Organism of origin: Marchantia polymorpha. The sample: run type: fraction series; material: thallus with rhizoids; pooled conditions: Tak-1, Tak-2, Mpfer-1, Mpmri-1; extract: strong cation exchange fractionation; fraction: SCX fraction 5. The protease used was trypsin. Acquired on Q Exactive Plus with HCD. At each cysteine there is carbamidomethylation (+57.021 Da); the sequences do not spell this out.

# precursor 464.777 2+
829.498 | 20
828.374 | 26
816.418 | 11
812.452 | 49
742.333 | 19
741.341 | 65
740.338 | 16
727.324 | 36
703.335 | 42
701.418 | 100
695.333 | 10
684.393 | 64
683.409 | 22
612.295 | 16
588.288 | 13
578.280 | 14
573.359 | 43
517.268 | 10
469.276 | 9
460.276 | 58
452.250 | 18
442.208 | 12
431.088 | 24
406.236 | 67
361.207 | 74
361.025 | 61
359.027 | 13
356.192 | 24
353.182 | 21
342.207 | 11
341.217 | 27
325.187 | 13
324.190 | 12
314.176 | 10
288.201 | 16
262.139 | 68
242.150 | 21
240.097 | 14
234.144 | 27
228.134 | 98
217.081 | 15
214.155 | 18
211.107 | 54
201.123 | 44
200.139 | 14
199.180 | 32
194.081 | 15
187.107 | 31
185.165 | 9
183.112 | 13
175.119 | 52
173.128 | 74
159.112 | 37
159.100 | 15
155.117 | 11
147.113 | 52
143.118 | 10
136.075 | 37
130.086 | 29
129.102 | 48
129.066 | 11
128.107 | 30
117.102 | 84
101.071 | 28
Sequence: VQQIVVDK
Reliability: 0.99
PTMs: none; Calculated monoisotopic mass: 927.5389 Da; Explained intensity: 49%
Fragment annotation:
101.071,imm(Q)
129.102,y1-H2O
130.086,y1-NH3
147.113,y1
200.139,a2
211.107,b2-NH3
214.155,internal-QI-CO
228.134,b2
242.150,internal-QI
262.139,y2
341.217,internal-QIV
342.207,y6-H2O(2+)
356.192,b3
361.207,y3
406.236,y7-H2O(2+)
452.250,b4-NH3
460.276,y4
469.276,b4
573.359,y5
683.409,y6-H2O
684.393,y6-NH3
701.418,y6
812.452,y7-NH3